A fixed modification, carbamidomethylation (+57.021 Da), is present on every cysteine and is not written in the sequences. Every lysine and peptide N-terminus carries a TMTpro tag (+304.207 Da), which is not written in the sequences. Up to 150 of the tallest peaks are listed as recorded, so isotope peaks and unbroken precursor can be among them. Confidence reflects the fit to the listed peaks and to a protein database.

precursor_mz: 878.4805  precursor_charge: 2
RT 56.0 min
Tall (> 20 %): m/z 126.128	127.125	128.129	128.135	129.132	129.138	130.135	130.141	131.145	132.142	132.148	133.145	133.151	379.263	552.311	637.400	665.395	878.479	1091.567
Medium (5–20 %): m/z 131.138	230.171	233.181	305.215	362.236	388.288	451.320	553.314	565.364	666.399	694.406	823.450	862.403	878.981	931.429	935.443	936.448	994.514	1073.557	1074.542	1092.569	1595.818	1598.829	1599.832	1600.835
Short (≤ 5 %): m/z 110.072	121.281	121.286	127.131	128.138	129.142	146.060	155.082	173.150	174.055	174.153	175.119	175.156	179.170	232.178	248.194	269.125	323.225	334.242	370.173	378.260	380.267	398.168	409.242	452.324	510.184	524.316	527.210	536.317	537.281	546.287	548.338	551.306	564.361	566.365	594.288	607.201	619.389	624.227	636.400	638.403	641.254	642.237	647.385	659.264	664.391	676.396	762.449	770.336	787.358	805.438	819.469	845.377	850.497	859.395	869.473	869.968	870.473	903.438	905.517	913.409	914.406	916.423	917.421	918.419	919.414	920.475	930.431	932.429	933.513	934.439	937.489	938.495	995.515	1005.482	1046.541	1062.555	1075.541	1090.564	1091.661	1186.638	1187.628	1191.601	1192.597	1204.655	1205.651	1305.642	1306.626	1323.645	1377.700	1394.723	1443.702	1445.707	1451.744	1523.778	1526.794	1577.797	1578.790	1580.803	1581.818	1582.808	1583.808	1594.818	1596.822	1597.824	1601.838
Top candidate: GW(+3.99)IPGNEENK
Match probability: 90%
Other possibilities: none
Modified residues: oxidation to kynurenine on W2 | Formula: C65[13C]14H124N16[15N]4O24 | Precursor mass error: +0.9 ppm | Share of listed intensity explained: 84% | Bond coverage: 9 of 9 | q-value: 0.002 | Protein: Myoferlin (MYOF, Q9NZM1) | Location: 1819-1828 | Species: Homo sapiens | Neutral mass: 1754.946 Da
What each peak is: {"451.320": "y1", "565.364": "y2", "694.406": "y3", "823.450": "y4", "937.489": "y5", "994.514": "y6", "1091.567": "y7", "546.287": "y7++", "1204.655": "y8", "1394.723": "y9", "362.236": "b1", "552.311": "b2", "665.395": "b3", "762.449": "b4", "819.469": "b5", "933.513": "b6", "1062.555": "b7", "1191.601": "b8", "1305.642": "b9", "548.338": "y2-NH3", "676.396": "y3-H2O", "805.438": "y4-H2O", "1073.557": "y7-H2O", "1074.542": "y7-NH3", "537.281": "y7-H2O++", "1186.638": "y8-H2O", "1187.628": "y8-NH3", "1377.700": "y9-NH3", "647.385": "b3-H2O", "334.242": "a1", "524.316": "a2", "637.400": "a3", "905.517": "a6", "869.473": "parent-H2O++", "869.968": "parent-NH3++", "878.479": "parent++", "155.082": "int(PG)", "269.125": "int(PGN)", "398.168": "int(PGNE)", "527.210": "int(PGNEE)", "641.254": "int(PGNEEN)", "305.215": "tag ion", "126.128": "reporter ion", "127.125": "reporter ion", "127.131": "reporter ion", "128.129": "reporter ion", "128.135": "reporter ion", "128.138": "reporter ion", "129.132": "reporter ion", "129.138": "reporter ion", "129.142": "reporter ion", "130.135": "reporter ion", "130.141": "reporter ion", "131.138": "reporter ion", "131.145": "reporter ion", "132.142": "reporter ion", "132.148": "reporter ion", "133.145": "reporter ion", "133.151": "reporter ion", "452.324": "y1 13C", "553.314": "b2 13C", "566.365": "y2 13C", "638.403": "a3 13C", "666.399": "b3 13C", "870.473": "parent-NH3++ 13C", "878.981": "parent++ 13C", "938.495": "y5 13C", "995.515": "y6 13C", "1075.541": "y7-NH3 13C", "1092.569": "y7 13C", "1192.597": "b8 13C", "1205.651": "y8 13C"}

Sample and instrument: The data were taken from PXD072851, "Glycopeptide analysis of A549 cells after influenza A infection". Sample conditions: organism: Homo sapiens; influenza A virus; strain: A549; material: cells; fraction: F14. Proteins were cut into peptides with trypsin. MS/MS fragmentation: HCD.